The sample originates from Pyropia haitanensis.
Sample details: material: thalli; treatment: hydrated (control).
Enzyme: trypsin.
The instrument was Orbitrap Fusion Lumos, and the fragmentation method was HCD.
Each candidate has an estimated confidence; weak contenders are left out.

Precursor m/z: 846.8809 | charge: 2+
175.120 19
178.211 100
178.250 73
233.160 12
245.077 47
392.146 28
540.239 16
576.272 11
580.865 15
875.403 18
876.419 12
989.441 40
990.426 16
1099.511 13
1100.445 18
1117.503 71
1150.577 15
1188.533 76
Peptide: EDFLAQNSFTSYDR
Match confidence: 99%
Other possibilities: n/a
Modifications: none
Molecular formula: C74H105N19O27
Theoretical neutral mass: 1691.7427 Da
Mass error: +2.7 ppm
Matched intensity: 54%
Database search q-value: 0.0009
Precursor neutral mass: 1691.747 Da
Order not fixed by the main ion series: E1-D2, S8-T10, S11-D13
Labelled peaks:
175.120 y1
245.077 b2
392.146 b3
540.239 y4
576.272 b5
875.403 y7
989.441 y8
1117.503 y9
1188.533 y10